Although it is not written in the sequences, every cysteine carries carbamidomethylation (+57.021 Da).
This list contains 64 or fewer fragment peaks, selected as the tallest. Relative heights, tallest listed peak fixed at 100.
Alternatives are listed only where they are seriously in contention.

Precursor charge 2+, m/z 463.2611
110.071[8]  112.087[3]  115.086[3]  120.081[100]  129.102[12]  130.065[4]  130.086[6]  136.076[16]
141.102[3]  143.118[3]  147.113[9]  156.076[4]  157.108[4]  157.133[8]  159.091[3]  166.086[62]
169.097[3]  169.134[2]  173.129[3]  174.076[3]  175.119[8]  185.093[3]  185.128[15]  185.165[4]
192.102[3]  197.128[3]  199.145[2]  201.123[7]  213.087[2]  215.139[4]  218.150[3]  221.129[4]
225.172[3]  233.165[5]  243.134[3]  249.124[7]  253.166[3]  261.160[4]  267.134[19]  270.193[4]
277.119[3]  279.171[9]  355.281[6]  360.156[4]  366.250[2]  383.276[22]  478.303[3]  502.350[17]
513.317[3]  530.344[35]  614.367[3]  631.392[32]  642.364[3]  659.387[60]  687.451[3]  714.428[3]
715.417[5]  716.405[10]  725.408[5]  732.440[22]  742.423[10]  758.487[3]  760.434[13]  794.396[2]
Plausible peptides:
1) RLLFETF [almost certain]
Molecular formula: C45H68N10O11
Monoisotopic mass: 924.5069 Da
Error: +0.8 ppm
Backbone bonds with an ion: 5 of 6
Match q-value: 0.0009
Neutral mass: 924.508 Da
Termini: one end was not made by the enzyme
Order taken from the database: R1-L2
What each peak is:
- immonium R-17, 112.09
- immonium F, 120.08
- y1, 166.09
- int(LF-28), 233.17
- y2-18, 249.12
- b2-17, 253.17
- int(LF), 261.16
- y2, 267.13
- b2, 270.19
- int(FE), 277.12
- a3, 355.28
- b3-17, 366.25
- b3, 383.28
- a4, 502.35
- b4-17, 513.32
- b4, 530.34
- a5, 631.39
- b5-17, 642.36
- b5, 659.39
- a6, 732.44
- b6-18, 742.42
- b6, 760.43

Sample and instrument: The peptides come from proteins digested with trypsin. MS2 spectra: HCD, acquired on Orbitrap Exploris 480.